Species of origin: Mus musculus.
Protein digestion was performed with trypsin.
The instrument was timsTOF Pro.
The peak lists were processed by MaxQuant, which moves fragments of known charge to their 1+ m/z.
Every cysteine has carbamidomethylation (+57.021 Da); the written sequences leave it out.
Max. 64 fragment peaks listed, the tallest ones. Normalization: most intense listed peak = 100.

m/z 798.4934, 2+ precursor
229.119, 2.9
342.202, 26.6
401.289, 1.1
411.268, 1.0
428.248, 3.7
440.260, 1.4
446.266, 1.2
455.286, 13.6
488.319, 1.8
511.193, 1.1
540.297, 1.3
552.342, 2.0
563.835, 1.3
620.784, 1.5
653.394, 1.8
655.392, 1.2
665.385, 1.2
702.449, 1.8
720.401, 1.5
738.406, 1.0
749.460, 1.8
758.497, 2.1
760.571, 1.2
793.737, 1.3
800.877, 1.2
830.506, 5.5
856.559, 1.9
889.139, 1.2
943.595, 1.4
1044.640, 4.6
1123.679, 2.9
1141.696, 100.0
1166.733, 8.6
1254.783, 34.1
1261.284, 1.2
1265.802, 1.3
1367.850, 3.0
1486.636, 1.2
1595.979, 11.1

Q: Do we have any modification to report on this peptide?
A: Yes, it is modified: hydroxyisobutyrylation on K9.

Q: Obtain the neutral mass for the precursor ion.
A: Result 1594.972 Da; calc: (m/z − 1.00728) × 2.

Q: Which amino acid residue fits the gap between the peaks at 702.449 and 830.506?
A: Observed difference: 128.057. Matching residue: glutamine (Q). Residue mass: 128.059.

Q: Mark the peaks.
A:
ion	m/z
y(3)+	401.289
y(4)+	488.319
y(5)+	702.449
y(6)+	830.506
y(7)+	943.595
y(8)+	1044.640
y(9)+	1141.696
y(10)+	1254.783
y(11)+	1367.850
b(2)+	229.119
b(3)+	342.202
b(4)+	455.286
b(5)+	552.342
b(6)+	653.394
y(9)-H2O+	1123.679
precursor+	1595.979

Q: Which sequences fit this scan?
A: DLILPTIQK[+86.0368]SLLR [fairly confident]

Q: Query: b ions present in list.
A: b2, b3, b4, b5 and b6.

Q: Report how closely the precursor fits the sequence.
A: Theoretical m/z = 798.4902, thus error = +4.0 ppm.